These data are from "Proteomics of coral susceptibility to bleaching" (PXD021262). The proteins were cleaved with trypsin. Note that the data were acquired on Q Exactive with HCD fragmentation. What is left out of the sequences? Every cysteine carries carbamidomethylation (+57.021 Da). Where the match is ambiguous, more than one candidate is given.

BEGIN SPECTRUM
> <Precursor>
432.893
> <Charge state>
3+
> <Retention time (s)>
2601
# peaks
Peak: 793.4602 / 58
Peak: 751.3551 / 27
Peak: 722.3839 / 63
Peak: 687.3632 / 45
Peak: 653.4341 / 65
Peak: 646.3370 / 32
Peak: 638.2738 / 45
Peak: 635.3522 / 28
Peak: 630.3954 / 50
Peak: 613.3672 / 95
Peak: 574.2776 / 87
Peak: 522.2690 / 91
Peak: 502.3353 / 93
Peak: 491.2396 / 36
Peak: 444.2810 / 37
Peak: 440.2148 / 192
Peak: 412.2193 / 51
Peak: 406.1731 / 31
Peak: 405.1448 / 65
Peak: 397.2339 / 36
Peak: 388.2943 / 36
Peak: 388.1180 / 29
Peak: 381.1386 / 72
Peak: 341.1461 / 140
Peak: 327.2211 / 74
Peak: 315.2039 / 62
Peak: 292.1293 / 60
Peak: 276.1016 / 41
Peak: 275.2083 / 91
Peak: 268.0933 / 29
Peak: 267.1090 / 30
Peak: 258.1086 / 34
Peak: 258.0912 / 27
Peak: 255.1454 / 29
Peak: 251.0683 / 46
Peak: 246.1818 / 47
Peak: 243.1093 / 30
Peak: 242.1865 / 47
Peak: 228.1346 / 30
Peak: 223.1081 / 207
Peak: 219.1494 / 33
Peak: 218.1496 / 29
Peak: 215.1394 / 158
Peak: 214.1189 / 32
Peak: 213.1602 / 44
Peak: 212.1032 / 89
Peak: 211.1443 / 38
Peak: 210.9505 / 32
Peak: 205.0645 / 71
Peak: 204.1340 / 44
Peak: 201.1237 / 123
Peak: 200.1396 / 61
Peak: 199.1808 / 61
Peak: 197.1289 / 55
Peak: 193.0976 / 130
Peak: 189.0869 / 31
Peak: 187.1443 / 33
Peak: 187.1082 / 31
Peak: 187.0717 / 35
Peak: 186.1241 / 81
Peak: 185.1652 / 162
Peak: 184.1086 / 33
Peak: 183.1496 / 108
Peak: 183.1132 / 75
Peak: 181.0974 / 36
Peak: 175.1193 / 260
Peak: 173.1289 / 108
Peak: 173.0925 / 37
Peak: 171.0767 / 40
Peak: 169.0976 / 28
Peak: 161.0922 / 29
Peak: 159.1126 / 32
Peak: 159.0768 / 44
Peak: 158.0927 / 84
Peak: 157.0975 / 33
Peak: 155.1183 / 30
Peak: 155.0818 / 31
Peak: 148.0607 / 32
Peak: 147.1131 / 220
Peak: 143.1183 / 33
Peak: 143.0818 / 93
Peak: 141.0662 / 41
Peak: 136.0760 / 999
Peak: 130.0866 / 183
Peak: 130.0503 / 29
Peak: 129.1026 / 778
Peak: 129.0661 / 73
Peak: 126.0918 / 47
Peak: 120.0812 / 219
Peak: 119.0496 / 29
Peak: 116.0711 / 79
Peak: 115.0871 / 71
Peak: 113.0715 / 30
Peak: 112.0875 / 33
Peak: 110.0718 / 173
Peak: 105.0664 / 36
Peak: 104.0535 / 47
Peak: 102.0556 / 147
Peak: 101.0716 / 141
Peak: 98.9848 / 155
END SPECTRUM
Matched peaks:
- 147.1131: y1 +K
- 275.2083: y2 +K
- 388.2943: y3 +L
- 502.3353: y4 +N
- 630.3954: y5 +Q
- 793.4602: y6 +Y
- 397.2339: y6(2+)
- 205.0645: b2 +M(+15.99)G
- 276.1016: b3 +A
- 405.1448: b4 +E
- 129.1026: y1-H2O
- 130.0866: y1-NH3
- 613.3672: y5-NH3
- 141.0662: b2-CH4SO
- 212.1032: b3-CH4SO
- 258.0912: b3-H2O
- 341.1461: b4-CH4SO
- 440.2148: b5-CH4SO
- 258.1086: internal-GAE
- 406.1731: internal-YQN
- 101.0716: Imm-Q
- 102.0556: Imm-E
- 104.0535: Imm-M
- 136.0760: Imm-Y
Proposed peptide: M(+15.99)GAEVYQNLKK (99%)
Mods: oxidation on M1
Formula: C56H93N15O18S
Calculated mass: 1295.6544 Da
Intensity explained: 44%
Cleavage: one end was not made by the enzyme
Residues whose order the peaks leave open: M1-G2